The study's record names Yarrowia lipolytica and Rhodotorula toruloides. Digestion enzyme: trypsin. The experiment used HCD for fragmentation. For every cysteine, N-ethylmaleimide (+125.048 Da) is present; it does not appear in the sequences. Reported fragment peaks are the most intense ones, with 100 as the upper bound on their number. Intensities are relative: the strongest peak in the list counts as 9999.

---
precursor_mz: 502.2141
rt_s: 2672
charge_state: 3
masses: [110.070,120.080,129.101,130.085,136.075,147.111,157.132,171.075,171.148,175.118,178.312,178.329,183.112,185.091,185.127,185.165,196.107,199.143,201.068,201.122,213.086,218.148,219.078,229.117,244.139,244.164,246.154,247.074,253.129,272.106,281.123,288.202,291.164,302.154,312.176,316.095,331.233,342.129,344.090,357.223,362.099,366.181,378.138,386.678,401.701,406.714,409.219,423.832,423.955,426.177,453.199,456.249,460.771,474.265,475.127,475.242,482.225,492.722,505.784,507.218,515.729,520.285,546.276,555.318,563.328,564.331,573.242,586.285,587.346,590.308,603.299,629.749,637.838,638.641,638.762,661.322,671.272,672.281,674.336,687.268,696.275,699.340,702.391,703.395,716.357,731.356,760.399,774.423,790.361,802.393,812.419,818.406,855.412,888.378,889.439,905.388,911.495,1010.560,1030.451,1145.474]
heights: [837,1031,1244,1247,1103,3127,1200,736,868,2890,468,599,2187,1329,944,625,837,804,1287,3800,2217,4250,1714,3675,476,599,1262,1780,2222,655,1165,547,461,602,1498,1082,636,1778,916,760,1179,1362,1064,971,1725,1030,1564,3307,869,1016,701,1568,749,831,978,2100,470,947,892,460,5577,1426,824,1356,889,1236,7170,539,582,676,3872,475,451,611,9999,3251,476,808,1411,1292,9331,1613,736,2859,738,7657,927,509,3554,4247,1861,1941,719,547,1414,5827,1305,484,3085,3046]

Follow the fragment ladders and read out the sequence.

From precursor m/z 502.2141 and charge 3+, the neutral mass comes to 1503.620 Da.

y ions: C-terminus first, starting mass water plus a proton (19.018):
y1 175.118: +156.100 = R
y2 246.154: +71.036 = A
y3 409.219: +163.065 = Y
y4 546.276: +137.057 = H
y5 603.299: +57.023 = G
y6 674.336: +71.037 = A
y7 731.356: +57.020 = G
y8 802.393: +71.037 = A
y9 1030.451: +228.058 = C(+125.05)
y10 1145.474: +115.023 = D
The gap from the last y ion to the whole peptide (MH+) is 359.15, which corresponds to an unresolved gap

The steps fix <gap 359.15>DCAGAGHYAR, where a mass stands for residues that they leave open.

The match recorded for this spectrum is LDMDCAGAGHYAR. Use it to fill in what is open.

LDM accounts for the 359.15 gap (calc. 359.151).
Its calculated mass is 1503.623 Da, and the precursor gives 1503.620.

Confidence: confident, 99%
Assignments:
imm(H): 110.07
imm(Y): 136.08
y1: 175.12
a2: 201.12
DM-CO internal: 219.08
b2: 229.12
y2: 246.15
DM internal: 247.07
y5^2: 302.15
DC-CO internal: 316.10
DC internal: 344.09
DMD internal: 362.10
y7^2: 366.18
y8^2: 401.70
y3: 409.22
y11^3: 426.18
MDC internal: 475.13
y9-NH3^2: 507.22
y9^2: 515.73
y4: 546.28
y10^2: 573.24
y5: 603.30
y11^2: 638.76
y6: 674.34
y12-H2O^2: 687.27
y12^2: 696.28
y7: 731.36
y8: 802.39
y9: 1030.45
y10: 1145.47